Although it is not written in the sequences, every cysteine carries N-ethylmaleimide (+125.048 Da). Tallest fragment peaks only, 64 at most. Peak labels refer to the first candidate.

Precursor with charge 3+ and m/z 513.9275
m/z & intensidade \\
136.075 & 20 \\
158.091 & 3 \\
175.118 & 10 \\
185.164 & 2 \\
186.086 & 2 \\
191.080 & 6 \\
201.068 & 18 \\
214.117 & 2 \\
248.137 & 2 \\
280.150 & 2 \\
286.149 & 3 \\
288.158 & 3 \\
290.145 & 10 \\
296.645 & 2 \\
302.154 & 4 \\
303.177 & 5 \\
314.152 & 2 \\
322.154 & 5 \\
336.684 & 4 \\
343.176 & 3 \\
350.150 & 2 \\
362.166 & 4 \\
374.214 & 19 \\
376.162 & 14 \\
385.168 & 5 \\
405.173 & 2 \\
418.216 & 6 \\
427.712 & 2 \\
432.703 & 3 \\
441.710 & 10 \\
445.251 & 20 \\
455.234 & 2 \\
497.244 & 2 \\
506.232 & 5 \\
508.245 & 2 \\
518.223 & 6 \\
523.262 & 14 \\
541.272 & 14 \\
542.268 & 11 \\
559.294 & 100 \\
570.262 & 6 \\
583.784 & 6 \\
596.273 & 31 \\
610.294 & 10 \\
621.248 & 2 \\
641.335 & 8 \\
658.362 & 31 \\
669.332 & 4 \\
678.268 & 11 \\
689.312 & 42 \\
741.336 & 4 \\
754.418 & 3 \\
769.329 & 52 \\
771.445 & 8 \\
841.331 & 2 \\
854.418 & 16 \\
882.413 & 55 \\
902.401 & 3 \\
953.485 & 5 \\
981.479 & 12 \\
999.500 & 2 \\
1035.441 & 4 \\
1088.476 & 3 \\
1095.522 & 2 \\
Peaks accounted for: 175.12 y1; 303.18 y2; 374.21 y3; 445.25 y4; 559.29 y5; 280.15 y5^2; 658.36 y6; 771.45 y7; 999.50 y8; 286.15 b2; 541.27 b5; 769.33 b6; 385.17 b6^2; 882.41 b7; 441.71 b7^2; 981.48 b8; 1095.52 b9; 583.78 b10^2; 158.09 y1-NH3; 542.27 y5-NH3; 641.34 y6-NH3; 754.42 y7-NH3; 523.26 b5-H2O; 376.16 b6-H2O^2; 432.70 b7-H2O^2; 610.29 b11-H2O^2; 741.34 a6; 854.42 a7; 953.49 a8; 186.09 int NA; 214.12 int VN
Matches:
#1 REGPTCLVNAAQR (confidence 99%)
Modifications: only the fixed ones
Formula: C63H106N22O21S
Mass error: -1.1 ppm
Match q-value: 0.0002
Precursor neutral mass: 1538.761 Da
Residues the ladder does not order: R1-E2, G3-T5
Likely also present: YWRPPYGDTDDR, 3+, precursor 514.23. Ions: 290.15 y2; 350.15 b2; 405.17 y3; 621.25 y5; 678.27 y6; 841.33 y7; 1035.44 y9

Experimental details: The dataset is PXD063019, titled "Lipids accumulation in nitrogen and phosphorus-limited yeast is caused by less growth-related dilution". Species in the dataset: Yarrowia lipolytica and Rhodotorula toruloides. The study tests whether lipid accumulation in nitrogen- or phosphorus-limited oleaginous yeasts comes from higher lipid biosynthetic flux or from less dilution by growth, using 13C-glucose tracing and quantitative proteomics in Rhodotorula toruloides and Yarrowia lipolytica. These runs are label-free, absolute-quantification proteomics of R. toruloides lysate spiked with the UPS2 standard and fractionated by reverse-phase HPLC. Protein cleavage by trypsin. Fragmented by HCD.